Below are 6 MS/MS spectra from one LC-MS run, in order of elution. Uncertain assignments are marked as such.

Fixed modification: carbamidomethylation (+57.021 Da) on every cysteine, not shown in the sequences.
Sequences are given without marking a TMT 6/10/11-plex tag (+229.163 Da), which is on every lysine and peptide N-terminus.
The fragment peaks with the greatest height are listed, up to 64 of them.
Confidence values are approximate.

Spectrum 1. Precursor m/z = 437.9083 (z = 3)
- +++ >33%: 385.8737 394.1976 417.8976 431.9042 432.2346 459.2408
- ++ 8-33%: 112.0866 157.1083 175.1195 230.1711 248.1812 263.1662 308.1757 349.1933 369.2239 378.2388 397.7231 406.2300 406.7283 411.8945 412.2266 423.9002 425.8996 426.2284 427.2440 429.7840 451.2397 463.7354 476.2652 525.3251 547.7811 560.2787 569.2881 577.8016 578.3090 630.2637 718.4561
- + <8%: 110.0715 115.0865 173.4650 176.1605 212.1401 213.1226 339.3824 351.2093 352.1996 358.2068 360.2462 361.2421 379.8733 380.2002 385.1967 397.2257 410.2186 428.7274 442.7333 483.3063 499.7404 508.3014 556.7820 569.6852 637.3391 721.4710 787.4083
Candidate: GGDRGDRPPR (confidence 0.65)
Precursor neutral mass: 1310.703 Da
Assignments: parent-NH3 3+ (432.2346), b(6) 2+ (394.1976), parent-H2O 3+ (431.9042), b(3) (459.2408), b(7)-NH3 2+ (463.7354), y(3) (369.2239), y(1) (175.1195), whole tag (230.1711), y(4) 2+ (263.1662), y(4) (525.3251), y(7) 2+ (427.2440), y(6) 2+ (349.1933), b(4) 2+ (308.1757), y(1)-H2O (157.1083), Imm-R-NH3 (112.0866), y(4)-NH3 (508.3014), y(3)-NH3 (352.1996), b(6)-H2O 2+ (385.1967)

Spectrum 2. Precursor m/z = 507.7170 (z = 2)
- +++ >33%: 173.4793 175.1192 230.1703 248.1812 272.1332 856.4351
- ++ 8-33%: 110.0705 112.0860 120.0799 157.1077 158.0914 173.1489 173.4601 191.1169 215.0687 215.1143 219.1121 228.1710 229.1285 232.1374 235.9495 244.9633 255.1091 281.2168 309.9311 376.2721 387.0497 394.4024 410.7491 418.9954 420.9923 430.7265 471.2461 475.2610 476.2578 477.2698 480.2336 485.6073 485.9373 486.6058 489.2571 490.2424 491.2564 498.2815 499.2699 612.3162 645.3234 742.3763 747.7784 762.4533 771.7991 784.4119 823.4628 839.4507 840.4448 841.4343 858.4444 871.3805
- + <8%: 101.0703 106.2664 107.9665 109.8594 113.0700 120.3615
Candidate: unassigned
Precursor neutral mass: 1013.419 Da

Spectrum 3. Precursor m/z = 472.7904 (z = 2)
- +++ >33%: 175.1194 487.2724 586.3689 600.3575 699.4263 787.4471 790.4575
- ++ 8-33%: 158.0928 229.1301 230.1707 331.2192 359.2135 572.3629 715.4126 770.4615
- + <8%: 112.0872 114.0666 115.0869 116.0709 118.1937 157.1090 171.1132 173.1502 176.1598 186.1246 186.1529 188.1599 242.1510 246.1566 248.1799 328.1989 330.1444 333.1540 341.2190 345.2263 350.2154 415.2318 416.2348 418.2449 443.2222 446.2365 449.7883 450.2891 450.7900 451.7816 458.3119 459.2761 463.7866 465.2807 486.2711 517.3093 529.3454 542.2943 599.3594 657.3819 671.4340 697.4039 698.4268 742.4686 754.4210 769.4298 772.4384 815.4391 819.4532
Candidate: EGAIVAR (confidence 0.85); else EGALVAR (confidence 0.05)
The sequence fits with Ile and with Leu.
Calculated mass: 943.5654 Da
Cleavages seen: 6 of 6
Precursor neutral mass: 943.566 Da
Assignments, assuming the first: b(4) (600.3575), y(1) (175.1194), b(5) (699.4263), b(3) (487.2724), y(6) (586.3689), b(6) (770.4615), whole tag (230.1707), y(2)-NH3 (229.1301), a(4) (572.3629), y(1)-NH3 (158.0928), b(1) (359.2135), a(1) (331.2192), a(3) (459.2761), y(3)-NH3 (328.1989), parent-H2O 2+ (463.7866), a(5) (671.4340), b(2) (416.2348), y(2) (246.1566), Imm-R-NH3 (112.0872), y(3) (345.2263), y(4) (458.3119), y(5) (529.3454), int(GAI) (242.1510), int(VA) (171.1132), a(6) (742.4686), int(GAIV) (341.2190), y(1)-H2O (157.1090)

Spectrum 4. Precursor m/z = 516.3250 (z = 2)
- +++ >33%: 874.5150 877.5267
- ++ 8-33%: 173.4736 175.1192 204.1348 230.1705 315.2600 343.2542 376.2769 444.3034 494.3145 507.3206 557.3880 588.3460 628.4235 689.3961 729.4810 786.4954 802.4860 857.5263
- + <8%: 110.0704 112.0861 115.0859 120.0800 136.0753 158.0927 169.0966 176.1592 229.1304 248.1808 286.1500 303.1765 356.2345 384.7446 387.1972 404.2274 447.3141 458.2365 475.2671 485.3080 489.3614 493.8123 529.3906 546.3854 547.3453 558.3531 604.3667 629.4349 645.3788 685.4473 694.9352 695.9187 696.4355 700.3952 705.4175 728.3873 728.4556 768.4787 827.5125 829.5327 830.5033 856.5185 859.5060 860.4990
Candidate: LTIATGAR (confidence 0.95)
Calculated mass: 1030.6338 Da
Cleavages seen: 7 of 7
Precursor neutral mass: 1030.635 Da
Assignments: whole tag (230.1705), y(7) (689.3961), y(1) (175.1192), b(6) (786.4954), b(4) (628.4235), b(1) (343.2542), b(7) (857.5263), parent-H2O 2+ (507.3206), b(3) (557.3880), b(5) (729.4810), b(2) (444.3034), a(1) (315.2600), y(6) (588.3460), y(1)-NH3 (158.0927), y(3)-NH3 (286.1500), y(4)-NH3 (387.1972), y(2)-NH3 (229.1304), y(5) (475.2671), a(7) (829.5327), b(6)-H2O (768.4787), y(4) (404.2274), a(3) (529.3906), y(5)-NH3 (458.2365), y(3) (303.1765), Imm-R-NH3 (112.0861)

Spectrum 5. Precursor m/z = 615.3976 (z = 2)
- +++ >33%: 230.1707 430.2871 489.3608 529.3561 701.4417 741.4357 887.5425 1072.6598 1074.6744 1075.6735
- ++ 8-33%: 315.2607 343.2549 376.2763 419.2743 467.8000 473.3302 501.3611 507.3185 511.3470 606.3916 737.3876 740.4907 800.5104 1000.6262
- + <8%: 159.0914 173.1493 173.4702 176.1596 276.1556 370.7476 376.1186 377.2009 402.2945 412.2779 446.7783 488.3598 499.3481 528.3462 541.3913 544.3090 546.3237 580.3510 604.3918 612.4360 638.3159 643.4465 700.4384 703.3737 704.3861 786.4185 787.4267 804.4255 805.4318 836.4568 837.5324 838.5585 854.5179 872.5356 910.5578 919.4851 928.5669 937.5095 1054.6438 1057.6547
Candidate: LSVPDLK (confidence 0.95)
Calculated mass: 1228.7797 Da
Cleavages seen: 6 of 6
Precursor neutral mass: 1228.781 Da
Assignments: y(4) (701.4417), y(2) (489.3608), b(3) (529.3561), b(5) (741.4357), b(2) (430.2871), whole tag (230.1707), y(6) (887.5425), b(1) (343.2549), y(1) (376.2763), a(3) (501.3611), a(1) (315.2607), y(5) (800.5104), parent-H2O 2+ (606.3916), b(3)-H2O (511.3470), b(6) (854.5179), y(3) (604.3918), b(2)-H2O (412.2779), a(2) (402.2945)

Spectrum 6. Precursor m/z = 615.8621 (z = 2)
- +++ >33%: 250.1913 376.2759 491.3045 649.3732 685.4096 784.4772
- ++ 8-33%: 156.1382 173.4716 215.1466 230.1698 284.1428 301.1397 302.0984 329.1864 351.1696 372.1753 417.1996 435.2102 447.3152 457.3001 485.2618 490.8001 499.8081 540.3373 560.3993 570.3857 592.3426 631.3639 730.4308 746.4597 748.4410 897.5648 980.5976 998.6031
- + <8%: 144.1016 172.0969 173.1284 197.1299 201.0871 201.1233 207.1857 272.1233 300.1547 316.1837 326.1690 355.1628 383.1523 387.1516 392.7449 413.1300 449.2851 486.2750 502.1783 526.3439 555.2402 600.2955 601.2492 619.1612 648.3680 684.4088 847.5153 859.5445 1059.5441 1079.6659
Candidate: unidentified
Precursor neutral mass: 1229.710 Da

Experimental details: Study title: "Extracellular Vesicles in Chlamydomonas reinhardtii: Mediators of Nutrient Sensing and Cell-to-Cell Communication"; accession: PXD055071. The sample originates from Chlamydomonas reinhardtii. The study examines extracellular vesicles released by the green microalga Chlamydomonas reinhardtii at different growth stages and under nitrogen depletion. EV proteomes were compared across logarithmic growth, nitrogen depletion and plateau (stationary) stage cultures, each in triplicate. Sample details: material: extracellular vesicles from culture medium. The digesting enzyme was trypsin. Precursors were fragmented using HCD; instrument: Orbitrap Fusion.